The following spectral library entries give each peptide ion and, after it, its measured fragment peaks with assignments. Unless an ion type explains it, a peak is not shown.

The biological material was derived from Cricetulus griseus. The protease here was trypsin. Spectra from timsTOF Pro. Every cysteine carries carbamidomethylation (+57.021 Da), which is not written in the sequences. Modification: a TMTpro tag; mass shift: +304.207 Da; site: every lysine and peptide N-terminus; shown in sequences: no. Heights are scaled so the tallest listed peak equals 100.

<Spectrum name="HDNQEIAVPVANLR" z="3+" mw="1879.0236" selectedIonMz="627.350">
<mz_array>110.07 175.12 221.64 271.18 385.21 391.69 402.24 414.28 455.73 548.27 556.79 557.30 572.35 652.38 654.31 669.40 671.34 768.47 799.40 839.51 911.43 928.45 952.59 1081.64</mz_array>
<intensity_array>51 21 7 12 2 3 3 25 4 2 3 10 7 4 4 100 36 12 29 32 13 46 10 2</intensity_array>
<ion>"imm. H" "y1" "b1^2" "y2-NH3" "y3-NH3" "b4-NH3^2" "y3" "a1" "b5-H2O^2" "b7-NH3^2" "b7^2" "b2" "y5" "y6-NH3" "b3-NH3" "y6" "b3" "y7" "b4" "y8" "b5-NH3" "b5" "y9" "y10"</ion>
</Spectrum>
Reliability: 0.99

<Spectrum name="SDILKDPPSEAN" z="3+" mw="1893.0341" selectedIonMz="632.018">
<mz_array>305.22 364.24 507.27 517.22 597.25 614.27 620.36 733.44 1137.75 1165.74 1280.77 1377.83</mz_array>
<intensity_array>5 2 47 2 9 16 32 14 3 16 100 6</intensity_array>
<ion>"cleaved tag" "a1" "b2" "y5" "y6-NH3" "y6" "b3" "b4" "a5" "b5" "b6" "b7"</ion>
</Spectrum>
Reliability: 0.98

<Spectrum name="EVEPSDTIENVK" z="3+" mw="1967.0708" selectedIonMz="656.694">
<mz_array>300.12 406.26 434.26 451.32 505.33 533.32 550.39 634.38 644.35 647.41 662.36 709.36 759.43 775.47 793.47 846.45 961.48 1044.52 1062.53</mz_array>
<intensity_array>2 3 14 19 4 21 8 3 2 4 100 3 3 7 11 8 20 9 14</intensity_array>
<ion>"int PSD" "a1" "b1" "y1" "a2" "b2" "y2" "a3" "b3-H2O" "y3-NH3" "b3" "y10-H2O^2" "b4" "y4-H2O" "y4" "b5" "b6" "b7-H2O" "b7"</ion>
</Spectrum>
Reliability: 0.99